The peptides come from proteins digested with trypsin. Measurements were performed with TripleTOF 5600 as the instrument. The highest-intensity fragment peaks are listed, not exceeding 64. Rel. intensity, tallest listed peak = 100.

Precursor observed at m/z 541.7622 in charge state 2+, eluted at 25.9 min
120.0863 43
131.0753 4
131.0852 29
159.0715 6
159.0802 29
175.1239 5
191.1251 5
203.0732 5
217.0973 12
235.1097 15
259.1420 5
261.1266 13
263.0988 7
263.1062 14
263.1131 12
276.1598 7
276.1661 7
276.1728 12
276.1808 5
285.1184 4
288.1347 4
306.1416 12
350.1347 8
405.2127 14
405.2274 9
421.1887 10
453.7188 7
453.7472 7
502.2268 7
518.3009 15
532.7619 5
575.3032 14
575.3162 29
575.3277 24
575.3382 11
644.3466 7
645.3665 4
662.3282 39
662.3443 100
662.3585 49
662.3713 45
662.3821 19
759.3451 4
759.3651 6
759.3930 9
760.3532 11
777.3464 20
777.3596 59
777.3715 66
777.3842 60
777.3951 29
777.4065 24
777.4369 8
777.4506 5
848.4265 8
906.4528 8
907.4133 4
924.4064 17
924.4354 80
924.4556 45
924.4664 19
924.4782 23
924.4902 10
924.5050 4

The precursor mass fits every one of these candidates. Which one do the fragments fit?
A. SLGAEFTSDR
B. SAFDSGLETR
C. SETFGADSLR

SAFDSGLETR (B).

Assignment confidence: almost certain
What each peak is:
m/z 131.0852: a2
m/z 159.0802: b2
m/z 175.1239: y1
m/z 259.1420: y2-NH3
m/z 276.1661: y2
m/z 288.1347: b3-H2O
m/z 306.1416: b3
m/z 350.1347: int(FDS)
m/z 405.2127: y3
m/z 453.7188: y8-H2O^2+
m/z 518.3009: y4
m/z 532.7619: precursor-H2O^2+
m/z 575.3162: y5
m/z 644.3466: y6-H2O
m/z 662.3443: y6
m/z 759.3651: y7-H2O
m/z 760.3532: y7-NH3
m/z 777.3715: y7
m/z 906.4528: y8-H2O
m/z 907.4133: y8-NH3
m/z 924.4354: y8